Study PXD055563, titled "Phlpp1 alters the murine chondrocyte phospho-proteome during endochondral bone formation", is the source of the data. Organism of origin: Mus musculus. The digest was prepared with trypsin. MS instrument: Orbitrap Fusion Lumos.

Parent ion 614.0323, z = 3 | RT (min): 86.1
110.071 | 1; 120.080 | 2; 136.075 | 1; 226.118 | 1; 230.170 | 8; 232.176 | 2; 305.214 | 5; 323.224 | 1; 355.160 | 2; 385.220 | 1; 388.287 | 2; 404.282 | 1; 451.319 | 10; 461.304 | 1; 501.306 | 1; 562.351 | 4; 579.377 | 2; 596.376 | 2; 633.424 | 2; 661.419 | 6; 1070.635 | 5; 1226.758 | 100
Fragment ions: 451.319 -> y1 +K(+304.21) | 579.377 -> y2 +Q | 404.282 -> b1 +(+304.21)-V | 562.351 -> b3 +TG | 661.419 -> b4 +V | 633.424 -> a4 | 120.080 -> F immonium | 305.214 -> whole tag
Proposed sequence: (+304.21)-VTGVPGAEFVQK(+304.21)
Certainty: 90%
PTMs: a TMTpro tag on the N-terminus and a TMTpro tag on K12; Calculated monoisotopic mass: 1839.0751 Da; Precursor error: -0.0 ppm; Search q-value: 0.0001; Precursor neutral mass: 1839.075 Da; Residues the ladder does not order: T2-G3, P5-V10